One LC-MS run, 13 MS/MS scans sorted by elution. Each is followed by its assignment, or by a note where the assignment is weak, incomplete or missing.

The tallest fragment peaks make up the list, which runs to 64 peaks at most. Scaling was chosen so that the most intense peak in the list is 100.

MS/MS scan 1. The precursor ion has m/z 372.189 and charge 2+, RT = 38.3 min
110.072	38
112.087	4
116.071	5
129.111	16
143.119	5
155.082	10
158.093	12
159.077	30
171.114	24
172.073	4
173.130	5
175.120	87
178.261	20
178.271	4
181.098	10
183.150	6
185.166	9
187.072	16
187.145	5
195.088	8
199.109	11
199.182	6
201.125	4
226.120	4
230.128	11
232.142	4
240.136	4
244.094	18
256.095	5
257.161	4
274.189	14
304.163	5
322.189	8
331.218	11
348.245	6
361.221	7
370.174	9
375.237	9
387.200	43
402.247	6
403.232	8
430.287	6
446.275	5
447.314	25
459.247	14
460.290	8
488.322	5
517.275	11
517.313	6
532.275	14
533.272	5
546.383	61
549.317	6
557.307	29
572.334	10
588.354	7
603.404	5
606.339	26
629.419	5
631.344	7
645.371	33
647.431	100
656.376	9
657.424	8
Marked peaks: 175.120 = y1 +R | 387.200 = y3 +PD | 557.307 = y5 +GI | 187.072 = b2 +DA | 244.094 = b3 +G | 158.093 = y1-NH3 | 370.174 = y3-NH3 | 159.077 = a2 | 112.087 = immonium R-NH3
Best candidate: DAGIPDR [0.80]

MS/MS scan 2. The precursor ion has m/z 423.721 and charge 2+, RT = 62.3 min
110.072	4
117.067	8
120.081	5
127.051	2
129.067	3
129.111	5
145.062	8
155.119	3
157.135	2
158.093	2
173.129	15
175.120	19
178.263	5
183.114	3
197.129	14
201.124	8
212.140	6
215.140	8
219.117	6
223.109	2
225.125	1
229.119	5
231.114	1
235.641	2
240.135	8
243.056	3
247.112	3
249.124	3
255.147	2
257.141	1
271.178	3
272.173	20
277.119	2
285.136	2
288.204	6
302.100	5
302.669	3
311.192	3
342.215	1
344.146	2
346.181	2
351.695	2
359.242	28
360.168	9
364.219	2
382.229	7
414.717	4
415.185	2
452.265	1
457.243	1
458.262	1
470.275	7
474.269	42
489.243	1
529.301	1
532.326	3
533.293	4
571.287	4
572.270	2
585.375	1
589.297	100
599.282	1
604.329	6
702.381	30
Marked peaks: 175.120 = y1 +R | 288.204 = y2 +L | 359.242 = y3 +A | 474.269 = y4 +D | 589.297 = y5 +D | 702.381 = y6 +L | 351.695 = y6++ | 145.062 = b2 +GS | 158.093 = y1-NH3 | 271.178 = y2-NH3 | 342.215 = y3-NH3 | 457.243 = y4-NH3 | 571.287 = y5-H2O | 572.270 = y5-NH3 | 127.051 = b2-H2O | 240.135 = b3-H2O | 117.067 = a2 | 414.717 = precursor-H2O++ | 173.129 = internal SL-CO | 183.114 = internal SL-H2O | 201.124 = internal SL | 229.119 = internal LD | 302.100 = internal DDA | 344.146 = internal LDD | 415.185 = internal LDDA
Best candidate: GSLDDALR [0.99]
Calculated mass: 845.4243 Da

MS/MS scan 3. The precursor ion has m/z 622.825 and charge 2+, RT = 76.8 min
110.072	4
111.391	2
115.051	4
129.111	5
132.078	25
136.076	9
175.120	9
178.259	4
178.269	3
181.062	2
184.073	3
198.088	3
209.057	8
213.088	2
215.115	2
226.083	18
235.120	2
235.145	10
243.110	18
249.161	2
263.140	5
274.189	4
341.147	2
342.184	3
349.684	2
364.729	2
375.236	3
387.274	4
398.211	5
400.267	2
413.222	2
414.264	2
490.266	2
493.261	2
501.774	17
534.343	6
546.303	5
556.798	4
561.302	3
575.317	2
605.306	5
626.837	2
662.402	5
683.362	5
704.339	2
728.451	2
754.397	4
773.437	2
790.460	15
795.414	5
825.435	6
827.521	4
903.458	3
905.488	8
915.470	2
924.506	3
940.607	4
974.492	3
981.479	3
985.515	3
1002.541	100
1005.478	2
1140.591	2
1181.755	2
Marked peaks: 175.120 = y1 +R | 274.189 = y2 +V | 387.274 = y3 +L | 534.343 = y4 +F | 662.402 = y5 +Q | 790.460 = y6 +Q | 905.488 = y7 +D | 1002.541 = y8 +P | 501.774 = y8++ | 243.110 = b2 +NQ | 773.437 = y6-NH3 | 985.515 = y8-NH3 | 493.261 = y8-NH3++ | 556.798 = y9-H2O++ | 226.083 = b2-NH3 | 215.115 = a2 | 213.088 = internal PD | 341.147 = internal QPD
Best candidate: NQPDQQFLVR [0.99]
Calculated mass: 1243.6309 Da

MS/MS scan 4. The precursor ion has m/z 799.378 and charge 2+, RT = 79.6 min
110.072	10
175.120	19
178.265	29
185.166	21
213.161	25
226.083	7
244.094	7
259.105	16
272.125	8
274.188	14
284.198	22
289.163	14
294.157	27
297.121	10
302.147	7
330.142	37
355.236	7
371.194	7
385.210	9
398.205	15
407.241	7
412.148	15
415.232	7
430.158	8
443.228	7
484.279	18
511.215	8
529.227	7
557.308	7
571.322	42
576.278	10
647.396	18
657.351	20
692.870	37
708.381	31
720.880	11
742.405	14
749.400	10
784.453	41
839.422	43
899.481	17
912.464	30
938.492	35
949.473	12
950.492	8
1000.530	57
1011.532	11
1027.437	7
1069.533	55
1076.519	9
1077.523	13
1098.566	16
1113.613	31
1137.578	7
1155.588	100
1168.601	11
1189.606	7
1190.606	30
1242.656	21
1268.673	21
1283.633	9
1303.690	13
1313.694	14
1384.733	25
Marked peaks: 175.120 = y1 +R | 274.188 = y2 +V | 571.322 = y5 +PAE | 708.381 = y6 +H | 839.422 = y7 +M | 938.492 = y8 +V | 1069.533 = y9 +M | 1168.601 = y10 +V | 1283.633 = y11 +D | 244.094 = b2 +EN | 430.158 = b4 +AD | 529.227 = b5 +V | 1027.437 = b9 | 226.083 = b2-H2O | 297.121 = b3-H2O | 412.148 = b4-H2O | 511.215 = b5-H2O | 110.072 = immonium H
Best candidate: ENADVMVMHPAEVR [0.99]
Calculated mass: 1596.7388 Da
Probable second peptide in the scan: GVHIIQNC[Carbamidomethyl]EVTGIR/2 at m/z 798.42, with 294.157 = b3 | 407.241 = b4 | 1076.519 = y9 | 1189.606 = y10

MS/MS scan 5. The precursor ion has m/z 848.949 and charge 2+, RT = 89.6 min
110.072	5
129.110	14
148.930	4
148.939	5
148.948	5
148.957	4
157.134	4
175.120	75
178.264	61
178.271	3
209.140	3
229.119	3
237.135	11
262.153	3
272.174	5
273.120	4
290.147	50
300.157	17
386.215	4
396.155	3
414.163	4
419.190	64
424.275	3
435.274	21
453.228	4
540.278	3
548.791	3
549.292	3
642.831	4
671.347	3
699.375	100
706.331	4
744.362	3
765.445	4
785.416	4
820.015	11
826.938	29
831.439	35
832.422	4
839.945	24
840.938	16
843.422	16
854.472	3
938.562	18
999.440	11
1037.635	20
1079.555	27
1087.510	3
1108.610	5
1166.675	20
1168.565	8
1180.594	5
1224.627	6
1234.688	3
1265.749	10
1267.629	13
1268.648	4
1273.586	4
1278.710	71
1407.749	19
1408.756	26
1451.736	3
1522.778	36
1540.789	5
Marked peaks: 175.120 = y1 +R | 290.147 = y2 +D | 419.190 = y3 +E | 843.422 = y7 | 548.791 = y9++ +PR | 642.831 = y11++ +ST | 699.375 = y12++ +L | 300.157 = b3 +IAD | 854.472 = b8 | 1278.710 = b12 | 1407.749 = b13 +E | 1522.778 = b14 +D | 273.120 = y2-NH3 | 1079.555 = y9-NH3 | 540.278 = y9-NH3++ | 1180.594 = y10-NH3 | 1267.629 = y11-NH3 | 157.134 = a2 | 839.945 = precursor-H2O++ | 229.119 = internal DL | 549.292 = y9++ isotope | 1408.756 = b13 isotope
Best candidate: IADLSTPRPVIDEDR [0.99]
Calculated mass: 1695.8792 Da

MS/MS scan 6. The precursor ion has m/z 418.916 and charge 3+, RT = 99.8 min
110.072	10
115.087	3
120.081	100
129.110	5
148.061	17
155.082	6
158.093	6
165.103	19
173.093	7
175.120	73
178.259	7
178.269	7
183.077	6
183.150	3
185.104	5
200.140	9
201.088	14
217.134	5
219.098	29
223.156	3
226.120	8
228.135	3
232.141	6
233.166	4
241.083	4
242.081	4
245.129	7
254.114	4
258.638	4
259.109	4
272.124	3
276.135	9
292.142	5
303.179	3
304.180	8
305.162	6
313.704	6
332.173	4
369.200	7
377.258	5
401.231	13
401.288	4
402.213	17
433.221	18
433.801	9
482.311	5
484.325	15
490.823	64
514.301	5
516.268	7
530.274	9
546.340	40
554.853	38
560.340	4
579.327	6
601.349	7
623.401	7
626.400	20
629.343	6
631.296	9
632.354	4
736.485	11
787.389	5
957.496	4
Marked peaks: 175.120 = y1 +R | 401.288 = y3 +LL | 626.400 = y5 +PQ | 313.704 = y5++ | 304.180 = b2 +RF | 433.221 = b3 +E | 530.274 = b4 +P | 629.343 = b5 +V | 158.093 = y1-NH3 | 601.349 = a5 | 120.081 = immonium F
Best candidate: RFEPVPQLLR [0.99]
Calculated mass: 1253.7244 Da
Probable second peptide in the scan: EAIGPHIGIGVDFHGR/4 at m/z 419.47, with 201.088 = b2 | 232.141 = y2 | 369.200 = y3 | 516.268 = y4 | 631.296 = y5 | 787.389 = y7 | 957.496 = y9

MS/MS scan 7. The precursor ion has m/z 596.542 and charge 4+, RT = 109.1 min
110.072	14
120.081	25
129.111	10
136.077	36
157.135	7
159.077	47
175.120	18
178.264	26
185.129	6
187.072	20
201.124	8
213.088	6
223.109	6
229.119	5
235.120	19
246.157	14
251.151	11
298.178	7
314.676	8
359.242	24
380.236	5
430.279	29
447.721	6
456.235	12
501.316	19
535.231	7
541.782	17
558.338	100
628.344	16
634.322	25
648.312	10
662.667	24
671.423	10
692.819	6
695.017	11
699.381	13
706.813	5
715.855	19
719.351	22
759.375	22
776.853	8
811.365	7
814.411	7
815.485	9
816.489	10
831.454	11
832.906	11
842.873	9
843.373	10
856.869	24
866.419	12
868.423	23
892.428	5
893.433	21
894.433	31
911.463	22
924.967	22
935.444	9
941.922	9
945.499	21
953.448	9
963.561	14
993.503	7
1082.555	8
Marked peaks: 175.120 = y1 +R | 246.157 = y2 +A | 359.242 = y3 +L | 430.279 = y4 +A | 501.316 = y5 +A | 558.338 = y6 +G | 671.423 = y7 +I | 831.454 = y8 +C[Carbamidomethyl] | 945.499 = y9 +N | 1082.555 = y10 +H | 541.782 = y10++ | 634.322 = y12++ +GQ | 715.855 = y13++ +Y | 759.375 = y14++ +S | 832.906 = y15++ +F | 868.423 = y16++ +A | 924.967 = y17++ +L | 993.503 = y18++ +H | 662.667 = y18+++ | 695.017 = y19+++ +P | 187.072 = b2 +DA | 535.231 = b5 +NPH | 648.312 = b6 +L | 719.351 = b7 +A | 866.419 = b8 +F | 953.448 = b9 +S | 776.853 = b14++ | 856.869 = b15++ +C[Carbamidomethyl] | 941.922 = b17++ +IG | 935.444 = b9-H2O | 159.077 = a2 | 157.135 = internal LA-CO | 185.129 = internal LA | 235.120 = internal PH | 251.151 = internal HL | 110.072 = immonium H | 120.081 = immonium F | 136.077 = immonium Y
Best candidate: DANPHLAFSYGQHNC[Carbamidomethyl]IGAALAR [0.99]
Calculated mass: 2382.1287 Da

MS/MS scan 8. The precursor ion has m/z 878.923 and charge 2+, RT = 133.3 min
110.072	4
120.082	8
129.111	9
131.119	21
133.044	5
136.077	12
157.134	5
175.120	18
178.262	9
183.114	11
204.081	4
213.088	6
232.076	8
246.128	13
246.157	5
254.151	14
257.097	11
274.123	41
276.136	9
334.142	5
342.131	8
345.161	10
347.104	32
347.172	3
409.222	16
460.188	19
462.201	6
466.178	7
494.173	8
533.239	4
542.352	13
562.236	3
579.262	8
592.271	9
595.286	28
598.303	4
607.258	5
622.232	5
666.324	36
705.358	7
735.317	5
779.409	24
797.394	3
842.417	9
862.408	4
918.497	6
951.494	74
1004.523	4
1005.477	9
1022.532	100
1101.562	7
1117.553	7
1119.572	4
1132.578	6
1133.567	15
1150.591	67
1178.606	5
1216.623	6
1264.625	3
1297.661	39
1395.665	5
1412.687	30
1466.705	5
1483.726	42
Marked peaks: 175.120 = y1 +R | 246.157 = y2 +A | 409.222 = y3 +Y | 595.286 = y5 +GE | 666.324 = y6 +A | 779.409 = y7 +L | 951.494 = y9 +AT | 1022.532 = y10 +A | 1150.591 = y11 +Q | 1297.661 = y12 +F | 1412.687 = y13 +D | 1483.726 = y14 +A | 274.123 = b2 +LC[Carbamidomethyl] | 345.161 = b3 +A | 460.188 = b4 +D | 607.258 = b5 +F | 735.317 = b6 +Q | 1004.523 = y10-H2O | 1132.578 = y11-H2O | 1133.567 = y11-NH3 | 1395.665 = y13-NH3 | 1466.705 = y14-NH3 | 246.128 = a2 | 579.262 = a5 | 204.081 = internal C[Carbamidomethyl]A-CO | 232.076 = internal C[Carbamidomethyl]A | 276.136 = internal FQ | 334.142 = internal ADF | 347.104 = internal C[Carbamidomethyl]AD | 347.172 = internal FQA | 462.201 = internal ADFQ | 494.173 = internal C[Carbamidomethyl]ADF | 120.082 = immonium F | 133.044 = immonium C(cam) | 136.077 = immonium Y
Best candidate: LC[Carbamidomethyl]ADFQAATLAGEYAR [0.99]
Calculated mass: 1755.8250 Da

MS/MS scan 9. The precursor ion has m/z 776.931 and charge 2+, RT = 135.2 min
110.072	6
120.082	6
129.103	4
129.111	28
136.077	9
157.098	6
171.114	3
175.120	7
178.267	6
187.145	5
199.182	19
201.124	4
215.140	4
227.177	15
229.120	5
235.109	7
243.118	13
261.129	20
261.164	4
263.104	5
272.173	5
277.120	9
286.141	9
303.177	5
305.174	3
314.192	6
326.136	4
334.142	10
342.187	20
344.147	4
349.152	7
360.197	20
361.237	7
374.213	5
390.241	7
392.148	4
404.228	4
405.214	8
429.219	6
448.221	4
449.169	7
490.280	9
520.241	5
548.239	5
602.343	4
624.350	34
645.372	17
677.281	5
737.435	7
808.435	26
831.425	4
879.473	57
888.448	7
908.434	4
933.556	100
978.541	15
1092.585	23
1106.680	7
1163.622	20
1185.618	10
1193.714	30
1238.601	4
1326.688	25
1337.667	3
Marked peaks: 175.120 = y1 +R | 303.177 = y3 +GA | 404.228 = y4 +T | 645.372 = y7 +GAL | 808.435 = y8 +Y | 879.473 = y9 +A | 978.541 = y10 +V | 1092.585 = y11 +N | 1163.622 = y12 +A | 1326.688 = y13 +Y | 227.177 = b2 +II | 390.241 = b3 +Y | 199.182 = a2 | 349.152 = internal YAN | 405.214 = internal YGAL | 448.221 = internal YANV | 136.077 = immonium Y
Best candidate: IIYANVAYGALTGAR [0.99]
Calculated mass: 1551.8409 Da

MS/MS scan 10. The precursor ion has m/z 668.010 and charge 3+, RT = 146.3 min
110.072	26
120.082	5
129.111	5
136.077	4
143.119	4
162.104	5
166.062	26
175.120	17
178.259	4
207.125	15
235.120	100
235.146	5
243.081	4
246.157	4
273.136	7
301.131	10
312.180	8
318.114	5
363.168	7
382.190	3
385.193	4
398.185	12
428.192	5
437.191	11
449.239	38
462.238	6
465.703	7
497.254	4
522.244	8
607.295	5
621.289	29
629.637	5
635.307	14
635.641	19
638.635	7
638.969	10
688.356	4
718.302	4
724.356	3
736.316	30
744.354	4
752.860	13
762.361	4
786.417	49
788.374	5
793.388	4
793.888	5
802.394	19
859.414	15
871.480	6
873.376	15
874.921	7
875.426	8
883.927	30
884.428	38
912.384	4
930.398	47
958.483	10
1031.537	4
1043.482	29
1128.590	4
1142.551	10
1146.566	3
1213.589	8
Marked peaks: 175.120 = y1 +R | 246.157 = y2 +A | 688.356 = y11++ | 786.417 = y13++ +PV | 318.114 = b3 +EMG | 1128.590 = b10 | 301.131 = y5-H2O++ | 243.081 = b2-H2O
Best candidate: EMGIPVITWTVRDEEAR [0.90]
Calculated mass: 2000.9990 Da

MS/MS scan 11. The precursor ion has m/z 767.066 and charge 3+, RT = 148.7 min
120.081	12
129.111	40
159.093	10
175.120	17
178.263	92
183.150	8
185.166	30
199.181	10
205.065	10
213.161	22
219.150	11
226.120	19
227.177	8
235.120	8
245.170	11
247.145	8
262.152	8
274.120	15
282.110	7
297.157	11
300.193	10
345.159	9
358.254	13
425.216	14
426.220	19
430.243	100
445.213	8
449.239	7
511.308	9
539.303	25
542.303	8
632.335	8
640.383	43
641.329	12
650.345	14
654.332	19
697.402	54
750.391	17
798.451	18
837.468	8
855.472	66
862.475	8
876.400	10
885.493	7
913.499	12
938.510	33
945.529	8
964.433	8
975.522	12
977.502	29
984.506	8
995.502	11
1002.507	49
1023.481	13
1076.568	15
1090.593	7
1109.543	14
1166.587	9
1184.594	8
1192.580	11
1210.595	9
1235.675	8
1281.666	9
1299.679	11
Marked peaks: 175.120 = y1 +R | 262.152 = y2 +S | 430.243 = y4 +PA | 640.383 = y6 +PI | 697.402 = y7 +G | 798.451 = y8 +T | 855.472 = y9 +G | 1002.507 = y10 +M[Oxidation] | 1299.679 = y13 +PSI | 650.345 = y13++ | 213.161 = b2 +IV | 300.193 = b3 +S | 885.493 = b9 | 1184.594 = b12 +DPS | 837.468 = y9-H2O | 938.510 = y10-CH4SO | 984.506 = y10-H2O | 1235.675 = y13-CH4SO | 1281.666 = y13-H2O | 539.303 = b5-H2O | 1166.587 = b12-H2O | 185.166 = a2 | 205.065 = internal M[Oxidation]G | 274.120 = internal SW | 345.159 = internal SWA | 445.213 = internal PSIM[Oxidation] | 159.093 = immonium W
Best candidate: IVSWATAGVDPSIM[Oxidation]GTGPIPASR [0.99]
Calculated mass: 2298.1678 Da

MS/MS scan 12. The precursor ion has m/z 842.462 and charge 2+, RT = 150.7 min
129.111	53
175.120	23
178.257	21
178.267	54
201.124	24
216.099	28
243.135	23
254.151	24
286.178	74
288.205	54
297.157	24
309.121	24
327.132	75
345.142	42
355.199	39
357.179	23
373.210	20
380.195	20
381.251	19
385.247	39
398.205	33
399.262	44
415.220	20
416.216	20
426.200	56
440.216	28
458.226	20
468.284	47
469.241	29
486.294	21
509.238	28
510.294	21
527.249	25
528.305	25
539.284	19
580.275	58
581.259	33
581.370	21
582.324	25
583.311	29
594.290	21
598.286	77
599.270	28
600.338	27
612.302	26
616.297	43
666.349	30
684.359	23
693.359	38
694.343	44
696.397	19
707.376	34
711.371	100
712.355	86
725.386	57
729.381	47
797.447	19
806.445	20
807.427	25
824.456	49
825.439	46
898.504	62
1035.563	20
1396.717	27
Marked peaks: 175.120 = y1 +R | 288.205 = y2 +I | 898.504 = y8 | 1035.563 = y9 +H | 201.124 = b2 +SI | 1396.717 = b13 | 583.311 = y10-NH3++
Best candidate: SILTSFHPDVLADIR [0.90]
Calculated mass: 1682.8992 Da

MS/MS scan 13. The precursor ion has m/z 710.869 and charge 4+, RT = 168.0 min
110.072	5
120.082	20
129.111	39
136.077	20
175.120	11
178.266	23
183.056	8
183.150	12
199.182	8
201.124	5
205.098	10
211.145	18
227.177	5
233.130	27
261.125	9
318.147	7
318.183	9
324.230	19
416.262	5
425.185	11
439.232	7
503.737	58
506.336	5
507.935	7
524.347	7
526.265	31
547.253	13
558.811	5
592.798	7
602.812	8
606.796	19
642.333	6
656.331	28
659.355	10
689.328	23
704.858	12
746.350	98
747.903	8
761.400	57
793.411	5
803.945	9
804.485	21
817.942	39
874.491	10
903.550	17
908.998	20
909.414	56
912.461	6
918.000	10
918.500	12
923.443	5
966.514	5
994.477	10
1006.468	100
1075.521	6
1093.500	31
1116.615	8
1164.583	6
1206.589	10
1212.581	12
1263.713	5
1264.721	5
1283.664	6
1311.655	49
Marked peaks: 175.120 = y1 +R | 439.232 = y3 +TY | 526.265 = y4 +S | 689.328 = y5 +Y | 746.350 = y6 +G | 909.414 = y7 +Y | 1006.468 = y8 +P | 503.737 = y8++ | 1093.500 = y9 +S | 547.253 = y9++ | 1206.589 = y10 +L | 205.098 = b2 +FG | 318.183 = b3 +I | 912.461 = b9 | 1075.521 = b10 +Y | 1212.581 = b11 +H | 606.796 = b11++ | 1311.655 = b12 +V | 656.331 = b12++ | 704.858 = b13++ +P | 761.400 = b14++ +L | 507.935 = b14+++ | 817.942 = b15++ +L | 874.491 = b16++ +L | 918.000 = b17++ +S | 908.998 = b17-H2O++ | 1283.664 = a12 | 183.150 = internal PL-CO | 199.182 = internal LL-CO | 201.124 = internal VT | 211.145 = internal PL | 227.177 = internal LL | 233.130 = internal PY-CO | 261.125 = internal PY | 318.147 = internal PYG | 324.230 = internal PLL | 524.347 = internal PLLLS | 110.072 = immonium H | 120.082 = immonium F | 136.077 = immonium Y | 918.500 = b17++ isotope
Best candidate: FGIADVTAHYHVPLLLSPYGYSTYR [0.50] / FGIADVTAHYHVPLLISPYGYSTYR [0.50]

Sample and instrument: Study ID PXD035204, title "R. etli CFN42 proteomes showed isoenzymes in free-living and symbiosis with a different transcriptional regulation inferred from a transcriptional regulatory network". Sample organism: Rhizobium etli CFN 42. Recorded for this sample: strain: CFN42; material: bacteroids from root nodules; setting: symbiosis with Phaseolus vulgaris; time: 18 days post-inoculation. Proteins were proteolysed with trypsin. Instrument used: LTQ. Fragmentation used: HCD.